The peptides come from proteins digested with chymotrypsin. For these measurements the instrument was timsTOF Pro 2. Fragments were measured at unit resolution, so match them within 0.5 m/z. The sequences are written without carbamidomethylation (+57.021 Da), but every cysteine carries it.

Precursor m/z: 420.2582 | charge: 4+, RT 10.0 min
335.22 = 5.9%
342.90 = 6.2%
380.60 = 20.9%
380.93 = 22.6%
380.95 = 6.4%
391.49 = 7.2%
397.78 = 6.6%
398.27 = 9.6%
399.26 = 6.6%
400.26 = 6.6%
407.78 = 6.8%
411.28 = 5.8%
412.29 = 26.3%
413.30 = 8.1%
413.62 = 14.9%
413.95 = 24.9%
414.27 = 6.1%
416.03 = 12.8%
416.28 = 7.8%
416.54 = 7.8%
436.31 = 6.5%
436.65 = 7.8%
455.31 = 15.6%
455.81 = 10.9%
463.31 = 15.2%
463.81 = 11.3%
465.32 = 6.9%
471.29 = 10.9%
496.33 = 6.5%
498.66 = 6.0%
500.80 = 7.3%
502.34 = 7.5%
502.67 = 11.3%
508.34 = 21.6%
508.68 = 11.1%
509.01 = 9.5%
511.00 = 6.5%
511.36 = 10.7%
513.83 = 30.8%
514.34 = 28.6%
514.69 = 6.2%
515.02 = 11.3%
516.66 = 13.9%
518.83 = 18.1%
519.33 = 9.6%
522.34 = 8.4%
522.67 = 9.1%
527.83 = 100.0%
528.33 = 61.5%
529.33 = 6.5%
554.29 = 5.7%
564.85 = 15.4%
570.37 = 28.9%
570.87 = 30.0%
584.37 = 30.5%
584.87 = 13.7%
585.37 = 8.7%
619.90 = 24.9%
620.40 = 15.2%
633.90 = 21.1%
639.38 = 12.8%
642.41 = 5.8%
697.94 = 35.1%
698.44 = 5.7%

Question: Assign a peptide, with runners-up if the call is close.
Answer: LEERRIKEIVKKH (near certain, 99%)

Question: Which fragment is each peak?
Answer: 527.83 (b8++) | 528.33 (b4) | 697.94 (b11++) | 584.37 (b9++) | 412.29 (y3) | 633.90 (b10++) | 463.31 (b7++) | 416.03 (p-H2O++++) | 511.36 (y4) | 413.30 (y3 13C) | 529.33 (b4 13C)

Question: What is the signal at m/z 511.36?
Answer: m/z: 511.36 | Ion: y4 | Description: the last 4 residues (VKKH), charge 1+